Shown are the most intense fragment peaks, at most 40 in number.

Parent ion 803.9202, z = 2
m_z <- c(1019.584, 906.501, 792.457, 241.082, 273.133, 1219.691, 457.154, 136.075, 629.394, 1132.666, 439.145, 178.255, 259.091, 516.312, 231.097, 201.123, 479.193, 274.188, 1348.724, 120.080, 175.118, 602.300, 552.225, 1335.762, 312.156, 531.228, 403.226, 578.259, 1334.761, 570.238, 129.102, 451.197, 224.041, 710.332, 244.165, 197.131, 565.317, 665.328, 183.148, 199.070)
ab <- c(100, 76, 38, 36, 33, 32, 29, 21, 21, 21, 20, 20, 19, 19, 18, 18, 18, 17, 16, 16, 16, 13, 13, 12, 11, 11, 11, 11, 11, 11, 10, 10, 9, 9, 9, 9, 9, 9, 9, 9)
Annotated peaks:
1019.58  y8
906.50  y7
792.46  y6
241.08  b2-H2O
1219.69  y10
457.15  b4-H2O
136.08  imm(Y)
629.39  y5
1132.67  y9
259.09  b2
516.31  y4
231.10  a2
201.12  internal SI
274.19  y2
175.12  y1
403.23  y3
570.24  b5-H2O
Match: EEESILNYLLEVR (very strong, 99%)
Cleavages seen: 11 of 12 | Neutral mass: 1605.826 Da | Residues the ladder does not order: none

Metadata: Conditions of this sample: organism: Saccharomyces cerevisiae. Protease used: trypsin. Precursor fragmentation: HCD.